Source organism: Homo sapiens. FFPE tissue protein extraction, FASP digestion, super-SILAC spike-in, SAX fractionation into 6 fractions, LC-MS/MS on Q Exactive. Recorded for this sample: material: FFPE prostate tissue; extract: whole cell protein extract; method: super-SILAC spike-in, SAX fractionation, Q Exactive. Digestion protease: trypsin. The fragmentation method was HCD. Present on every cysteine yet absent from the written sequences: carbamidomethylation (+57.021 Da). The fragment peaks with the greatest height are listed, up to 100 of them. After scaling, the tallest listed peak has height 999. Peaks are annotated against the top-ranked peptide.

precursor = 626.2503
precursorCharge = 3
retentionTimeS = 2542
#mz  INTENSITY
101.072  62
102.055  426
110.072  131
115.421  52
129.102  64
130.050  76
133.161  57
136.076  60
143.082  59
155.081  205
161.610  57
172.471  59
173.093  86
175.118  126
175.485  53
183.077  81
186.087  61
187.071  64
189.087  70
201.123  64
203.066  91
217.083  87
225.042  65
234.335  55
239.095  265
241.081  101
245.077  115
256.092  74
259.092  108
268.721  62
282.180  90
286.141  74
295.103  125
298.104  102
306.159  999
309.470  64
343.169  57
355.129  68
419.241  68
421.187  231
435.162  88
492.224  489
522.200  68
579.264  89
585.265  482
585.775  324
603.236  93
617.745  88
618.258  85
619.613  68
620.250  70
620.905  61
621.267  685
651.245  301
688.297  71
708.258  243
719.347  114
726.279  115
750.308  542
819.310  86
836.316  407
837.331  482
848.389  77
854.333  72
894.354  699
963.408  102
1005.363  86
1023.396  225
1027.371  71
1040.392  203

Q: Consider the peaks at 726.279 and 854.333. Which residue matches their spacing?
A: Observed difference: 128.054. Matching residue: glutamine (Q). Residue mass: 128.059.

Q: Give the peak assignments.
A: {"306.16": "y2", "894.35": "y8", "621.27": "y5", "750.31": "y6", "492.22": "y4", "837.33": "y7", "102.06": "a1", "836.32": "b8-18", "651.25": "b6-18", "708.26": "b7-18", "421.19": "y3", "1023.40": "y9", "1040.39": "b10", "110.07": "imm(H)", "175.12": "y1", "726.28": "b7", "259.09": "internal EE", "298.10": "b3-18", "241.08": "internal EE-18", "435.16": "b4-18", "217.08": "internal SE", "173.09": "a2", "183.08": "b2-18", "854.33": "b8", "189.09": "internal SE-28", "620.25": "prec-18^3", "355.13": "b7-17^2", "522.20": "b5-18", "187.07": "internal AN(deam)", "101.07": "imm(Q)", "186.09": "internal GQ"}

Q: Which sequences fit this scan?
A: EAN(deam)HSEGQEGSEEADMR
How sure: 0.99